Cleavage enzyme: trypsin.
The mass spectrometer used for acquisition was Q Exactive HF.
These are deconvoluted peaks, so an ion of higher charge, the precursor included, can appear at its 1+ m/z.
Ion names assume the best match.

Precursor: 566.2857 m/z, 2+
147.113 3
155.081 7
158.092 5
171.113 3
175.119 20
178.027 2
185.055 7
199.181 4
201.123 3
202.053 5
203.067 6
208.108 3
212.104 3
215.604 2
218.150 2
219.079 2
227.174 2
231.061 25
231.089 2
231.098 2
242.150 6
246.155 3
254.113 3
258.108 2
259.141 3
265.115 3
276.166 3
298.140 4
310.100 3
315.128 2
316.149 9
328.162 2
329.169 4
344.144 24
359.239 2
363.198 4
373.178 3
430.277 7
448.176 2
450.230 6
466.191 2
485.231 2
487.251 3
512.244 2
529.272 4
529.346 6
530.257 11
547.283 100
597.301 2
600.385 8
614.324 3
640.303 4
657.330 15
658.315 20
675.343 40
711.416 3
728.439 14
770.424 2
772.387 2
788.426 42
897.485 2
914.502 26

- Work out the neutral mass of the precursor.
  That works out to 1130.557 Da: (m/z − 1.00728) × 2.

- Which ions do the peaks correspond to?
  y1 (175.119) | y2 (276.166) | y3 (363.198) | y4 (450.230) | y5 (547.283) | y6 (675.343) | y7 (788.426) | b2 (231.061) | b3 (344.144) | y1-NH3 (158.092) | y2-NH3 (259.141) | y5-H2O (529.272) | y5-NH3 (530.257) | y6-H2O (657.330) | y6-NH3 (658.315) | y6-H2O++ (329.169) | a2 (203.067) | a3 (316.149) | int. II-CO (199.181) | int. II (227.174) | int. IQ (242.150)

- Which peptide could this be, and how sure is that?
  DDIIQPSSTR
Chance of being right: 99%

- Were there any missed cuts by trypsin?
  The peptide contains none.

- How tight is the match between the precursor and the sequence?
  Theoretical m/z 566.2857; mass error +0.1 ppm.

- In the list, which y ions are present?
  y1, y2, y3, y4, y5, y6 and y7.